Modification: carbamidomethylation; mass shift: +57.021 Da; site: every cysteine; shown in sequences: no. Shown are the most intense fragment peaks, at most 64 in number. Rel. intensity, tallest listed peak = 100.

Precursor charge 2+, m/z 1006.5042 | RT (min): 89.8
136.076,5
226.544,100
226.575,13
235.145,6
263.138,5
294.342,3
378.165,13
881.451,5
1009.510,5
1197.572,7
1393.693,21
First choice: YVDLQPVGMGAFGLVCSAK [90%]
Modifications: only the fixed ones
Share of listed intensity explained: 37%
Bond coverage: 6 of 18
Residues whose order the peaks leave open: Y1-V2, L4-Q5, P6-V7, G8-M9, G10-A11, F12-K19
Labelled peaks:
- 881.451: y8
- 1009.510: y10
- 1197.572: y12
- 1393.693: y14
- 263.138: b2
- 378.165: b3
- 235.145: a2
- 136.076: immonium Y

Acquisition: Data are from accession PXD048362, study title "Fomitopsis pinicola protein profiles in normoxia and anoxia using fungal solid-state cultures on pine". Source organism: Fomitopsis pinicola. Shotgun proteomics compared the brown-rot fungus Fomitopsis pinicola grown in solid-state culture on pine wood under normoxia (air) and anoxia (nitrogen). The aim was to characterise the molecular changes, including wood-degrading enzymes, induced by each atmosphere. Digestion of the proteins employed trypsin. The instrument used was Orbitrap Exploris 480.